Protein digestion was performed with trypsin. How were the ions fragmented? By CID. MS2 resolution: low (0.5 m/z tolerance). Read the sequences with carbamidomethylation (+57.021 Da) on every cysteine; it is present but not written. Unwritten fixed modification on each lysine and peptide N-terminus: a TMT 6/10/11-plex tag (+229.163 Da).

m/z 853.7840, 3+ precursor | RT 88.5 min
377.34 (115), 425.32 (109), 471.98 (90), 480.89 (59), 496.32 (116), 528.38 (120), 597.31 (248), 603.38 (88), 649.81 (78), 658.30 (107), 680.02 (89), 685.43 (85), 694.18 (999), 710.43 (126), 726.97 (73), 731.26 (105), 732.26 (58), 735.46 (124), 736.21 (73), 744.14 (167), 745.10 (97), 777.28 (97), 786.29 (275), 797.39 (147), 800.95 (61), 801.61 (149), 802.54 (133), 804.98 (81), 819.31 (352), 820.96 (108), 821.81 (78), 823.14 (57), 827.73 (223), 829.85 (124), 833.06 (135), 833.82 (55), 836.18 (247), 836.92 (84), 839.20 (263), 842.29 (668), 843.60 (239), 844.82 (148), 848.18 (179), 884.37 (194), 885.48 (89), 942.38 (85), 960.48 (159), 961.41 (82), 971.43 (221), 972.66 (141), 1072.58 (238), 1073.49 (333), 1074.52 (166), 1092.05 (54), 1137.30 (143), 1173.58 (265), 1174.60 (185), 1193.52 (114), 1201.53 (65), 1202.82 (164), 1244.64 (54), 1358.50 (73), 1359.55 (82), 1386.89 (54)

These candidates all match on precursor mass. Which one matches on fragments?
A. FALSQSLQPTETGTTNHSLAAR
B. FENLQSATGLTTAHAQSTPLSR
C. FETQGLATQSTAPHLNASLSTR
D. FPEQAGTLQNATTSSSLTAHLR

Result: D, FPEQAGTLQNATTSSSLTAHLR.

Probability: 99%
Fragment matches: y3 425.32, y4 496.32, y5 597.31, y6 710.43, y7 797.39, y8 884.37, y9 971.43, y10 1072.58, y11 1173.58, y12 1244.64, y13++ 680.02, y21++ 1092.05, b3 603.38, b4 731.26, b7 960.48, b7++ 480.89, b8 1073.49, b9 1201.53, b11++ 694.18, b21++ 1193.52, b7-H2O 942.38, y14++ or b12++ 744.14, b4 13C 732.26, y8 13C 885.48, b7 13C 961.41, b8 13C 1074.52, y11 13C 1174.60